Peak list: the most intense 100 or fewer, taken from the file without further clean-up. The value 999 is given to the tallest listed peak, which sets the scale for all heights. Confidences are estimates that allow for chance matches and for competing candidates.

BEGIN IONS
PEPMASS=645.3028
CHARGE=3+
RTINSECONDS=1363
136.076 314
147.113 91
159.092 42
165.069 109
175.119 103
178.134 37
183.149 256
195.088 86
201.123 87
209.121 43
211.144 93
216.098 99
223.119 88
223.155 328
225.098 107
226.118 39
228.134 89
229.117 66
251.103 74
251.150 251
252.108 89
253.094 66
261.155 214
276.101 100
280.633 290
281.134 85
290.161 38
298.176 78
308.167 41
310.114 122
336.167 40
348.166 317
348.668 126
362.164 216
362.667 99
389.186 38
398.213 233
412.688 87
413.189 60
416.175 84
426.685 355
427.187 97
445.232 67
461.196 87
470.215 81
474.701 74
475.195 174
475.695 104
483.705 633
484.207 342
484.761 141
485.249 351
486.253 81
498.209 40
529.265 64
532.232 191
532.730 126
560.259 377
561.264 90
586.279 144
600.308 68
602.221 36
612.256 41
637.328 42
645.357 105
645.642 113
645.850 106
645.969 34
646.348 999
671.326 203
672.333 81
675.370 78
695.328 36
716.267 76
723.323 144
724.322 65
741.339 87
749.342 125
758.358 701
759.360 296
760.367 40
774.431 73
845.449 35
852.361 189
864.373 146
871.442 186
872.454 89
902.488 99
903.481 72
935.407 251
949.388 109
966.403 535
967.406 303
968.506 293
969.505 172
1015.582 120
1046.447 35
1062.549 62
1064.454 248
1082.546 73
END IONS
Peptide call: HIGHDYENPLSWSHNK
Assignment confidence: 99%
Molecular formula: C86H120N26O26
Theoretical neutral mass: 1932.8867 Da
Precursor mass error: -0.1 ppm
Matched intensity: 67%
Neutral mass: 1932.887 Da
Order taken from the database: H1-I2
Assignments:
136.08: imm Y
147.11: y1
159.09: imm W
183.15: internal-PL-CO
195.09: internal-GH
201.12: internal-LS
211.14: internal-PL
223.12: b4++
223.16: a2
225.10: internal-SH
251.15: b2
252.11: internal-HN
253.09: internal-HD
261.16: y2
280.63: b5++
281.13: b5++ isotope
290.16: b3-H2O
298.18: internal-PLS
308.17: b3
310.11: internal-GHD
336.17: y5++
362.16: b6++
362.67: b6++ isotope
398.21: y3
426.69: b7++
427.19: b7++ isotope
445.23: b4
474.70: b8-H2O++
475.20: b8-NH3++
475.70: b8-NH3++ isotope
483.71: b8++
484.21: b8++ isotope
485.25: y4
486.25: y4 isotope
498.21: internal-SWSH
532.23: b9++
532.73: b9++ isotope
560.26: b5
561.26: b5 isotope
671.33: y5
672.33: y5 isotope
695.33: a6
723.32: b6
724.32: b6 isotope
741.34: y6-NH3
758.36: y6
759.36: y6 isotope
760.37: y6 2nd isotope
852.36: b7
871.44: y7
949.39: b8-NH3
966.40: b8
967.41: b8 isotope
968.51: y8
969.51: y8 isotope
1046.45: b9-NH3
1082.55: y9

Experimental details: Protease for the digest: trypsin. Which instrument? Q Exactive.